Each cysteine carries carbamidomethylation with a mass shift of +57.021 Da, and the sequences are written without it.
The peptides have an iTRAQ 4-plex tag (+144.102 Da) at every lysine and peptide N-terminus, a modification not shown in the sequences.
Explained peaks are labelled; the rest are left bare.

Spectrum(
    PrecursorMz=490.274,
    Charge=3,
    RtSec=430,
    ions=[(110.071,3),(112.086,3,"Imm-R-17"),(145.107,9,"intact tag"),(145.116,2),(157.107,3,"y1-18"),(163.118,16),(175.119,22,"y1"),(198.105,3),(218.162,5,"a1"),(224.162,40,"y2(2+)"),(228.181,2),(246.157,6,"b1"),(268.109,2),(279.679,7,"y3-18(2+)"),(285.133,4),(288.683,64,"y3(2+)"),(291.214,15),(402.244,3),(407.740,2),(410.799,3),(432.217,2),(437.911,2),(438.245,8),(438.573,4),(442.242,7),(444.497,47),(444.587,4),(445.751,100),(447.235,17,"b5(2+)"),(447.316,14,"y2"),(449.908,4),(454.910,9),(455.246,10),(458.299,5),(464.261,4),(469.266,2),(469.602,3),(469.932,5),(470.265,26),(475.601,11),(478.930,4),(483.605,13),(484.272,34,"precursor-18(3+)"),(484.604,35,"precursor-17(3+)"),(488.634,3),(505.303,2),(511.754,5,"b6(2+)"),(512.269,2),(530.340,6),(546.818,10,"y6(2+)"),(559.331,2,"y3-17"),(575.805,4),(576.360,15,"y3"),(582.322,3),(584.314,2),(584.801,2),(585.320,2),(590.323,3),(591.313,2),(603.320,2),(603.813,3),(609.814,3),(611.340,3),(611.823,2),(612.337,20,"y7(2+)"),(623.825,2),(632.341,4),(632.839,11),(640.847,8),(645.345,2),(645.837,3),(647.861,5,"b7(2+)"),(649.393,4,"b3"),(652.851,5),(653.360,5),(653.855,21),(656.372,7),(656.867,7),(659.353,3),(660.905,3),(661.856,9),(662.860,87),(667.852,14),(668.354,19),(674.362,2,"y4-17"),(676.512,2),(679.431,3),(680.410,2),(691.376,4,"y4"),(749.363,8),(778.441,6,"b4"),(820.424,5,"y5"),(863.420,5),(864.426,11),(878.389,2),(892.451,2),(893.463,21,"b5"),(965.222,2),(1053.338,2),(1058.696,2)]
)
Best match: TMKEDEKR (99%)
Intensity explained: 36%
Source protein: Apoptosis-inducing factor 1, mitochondrial (AIFM1, O95831)
Neutral mass: 1467.800 Da
Residues the ladder does not order: none

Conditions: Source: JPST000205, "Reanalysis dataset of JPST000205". The sample derives from Homo sapiens. Sample conditions: strain: HCT116; material: cells; health: colorectal cancer; itraq mix: metastatic clone (116, 117) vs non-metastatic parent clone (114, 115). Proteins were cut into peptides with trypsin. The peptides were measured on LTQ Orbitrap Velos.